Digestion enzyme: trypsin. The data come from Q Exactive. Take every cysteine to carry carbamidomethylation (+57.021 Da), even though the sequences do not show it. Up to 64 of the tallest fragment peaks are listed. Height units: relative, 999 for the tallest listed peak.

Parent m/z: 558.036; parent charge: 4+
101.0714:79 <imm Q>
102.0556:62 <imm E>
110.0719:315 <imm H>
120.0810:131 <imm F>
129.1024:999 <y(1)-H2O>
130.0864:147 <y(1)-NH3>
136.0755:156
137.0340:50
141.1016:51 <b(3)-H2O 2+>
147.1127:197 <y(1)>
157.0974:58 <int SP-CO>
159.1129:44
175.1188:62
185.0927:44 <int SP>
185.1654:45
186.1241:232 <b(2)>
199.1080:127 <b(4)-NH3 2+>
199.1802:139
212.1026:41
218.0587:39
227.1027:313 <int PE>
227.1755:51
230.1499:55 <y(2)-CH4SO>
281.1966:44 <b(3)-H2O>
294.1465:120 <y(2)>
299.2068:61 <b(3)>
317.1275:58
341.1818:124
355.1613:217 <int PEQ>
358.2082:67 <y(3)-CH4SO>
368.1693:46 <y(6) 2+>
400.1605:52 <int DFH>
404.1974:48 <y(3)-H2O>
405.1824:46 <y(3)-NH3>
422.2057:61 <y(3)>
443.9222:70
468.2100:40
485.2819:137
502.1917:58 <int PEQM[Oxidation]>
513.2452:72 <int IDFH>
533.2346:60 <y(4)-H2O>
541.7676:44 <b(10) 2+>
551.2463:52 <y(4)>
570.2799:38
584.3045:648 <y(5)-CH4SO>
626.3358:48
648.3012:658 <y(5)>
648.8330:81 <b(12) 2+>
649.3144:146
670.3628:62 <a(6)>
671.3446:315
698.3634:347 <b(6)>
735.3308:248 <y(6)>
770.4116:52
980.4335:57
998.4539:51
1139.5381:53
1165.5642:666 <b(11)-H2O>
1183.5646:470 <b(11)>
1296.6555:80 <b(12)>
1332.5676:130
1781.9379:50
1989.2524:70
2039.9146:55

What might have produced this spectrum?
GKIDFHPETGTLVVSPEQM[Oxidation]K
Confidence: very strong, 99%

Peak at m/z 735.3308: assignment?
The peak at m/z 735.3308 is assigned to y(6), which represents the last 6 residues (SPEQMK), charge 1+.

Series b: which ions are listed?
b2, b3, b6, b10, b11 and b12.

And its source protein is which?
Outer membrane protein beta-barrel domain-containing protein (FUT82_05695, A0AAE6M798, Treponema phagedenis), residues 183 to 202.